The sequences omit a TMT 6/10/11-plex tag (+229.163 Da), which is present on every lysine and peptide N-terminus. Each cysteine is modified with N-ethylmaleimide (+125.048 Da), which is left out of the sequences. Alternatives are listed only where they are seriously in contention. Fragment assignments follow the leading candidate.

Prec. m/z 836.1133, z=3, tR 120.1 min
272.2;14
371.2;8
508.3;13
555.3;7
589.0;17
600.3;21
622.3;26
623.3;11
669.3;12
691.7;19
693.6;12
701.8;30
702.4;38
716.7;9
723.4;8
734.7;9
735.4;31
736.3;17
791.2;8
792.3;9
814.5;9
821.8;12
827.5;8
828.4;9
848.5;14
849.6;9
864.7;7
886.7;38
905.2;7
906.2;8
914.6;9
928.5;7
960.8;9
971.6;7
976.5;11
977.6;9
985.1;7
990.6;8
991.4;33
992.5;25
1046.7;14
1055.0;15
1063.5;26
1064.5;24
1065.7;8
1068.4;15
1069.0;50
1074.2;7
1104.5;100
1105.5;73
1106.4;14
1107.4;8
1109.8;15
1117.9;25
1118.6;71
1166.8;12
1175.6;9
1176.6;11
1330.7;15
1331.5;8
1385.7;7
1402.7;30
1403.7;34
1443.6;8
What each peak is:
y2 +PR: 272.2
y3 +V: 371.2
y4 +H: 508.3
y5 +N: 622.3
y6 +L: 735.4
y7 +L: 848.5
y8 +Q: 976.5
y9 +S: 1063.5
y10 +I: 1176.6
y10^2+: 589.0
y12 +PE: 1402.7
y12^2+: 702.4
b4: 600.3
b5 +C: 828.4
b6 +Y: 991.4
b7 +L: 1104.5
b9 +PE: 1330.7
b10 +I: 1443.6
b13^2+ +SQL: 886.7
b16^2+ +LNH: 1069.0
b17^2+ +V: 1118.6
b18^2+ +P: 1166.8
y12-17: 1385.7
y5 isotope: 623.3
y6 isotope: 736.3
y7 isotope: 849.6
b6 isotope: 992.5
b7 isotope: 1105.5
b9 isotope: 1331.5
Proposed sequence: NNAACYLPEISQLLNHVPR, 99%
Mods: only the fixed ones
Calculated monoisotopic mass: 2505.3001 Da
Intensity explained: 64%
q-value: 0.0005
Source protein: AarF domain-containing protein kinase 1 (Adck1, Q9D0L4)
Location: 408-426
Measured neutral mass: 2505.318 Da

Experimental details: The sample was obtained from Mus musculus. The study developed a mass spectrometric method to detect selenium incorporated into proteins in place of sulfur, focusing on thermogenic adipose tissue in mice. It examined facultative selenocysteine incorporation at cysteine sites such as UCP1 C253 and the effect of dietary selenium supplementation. The digest was prepared with trypsin. Peptides were fragmented with CID and the spectra were recorded on LTQ Orbitrap Velos. Fragment tolerance: 0.5 m/z.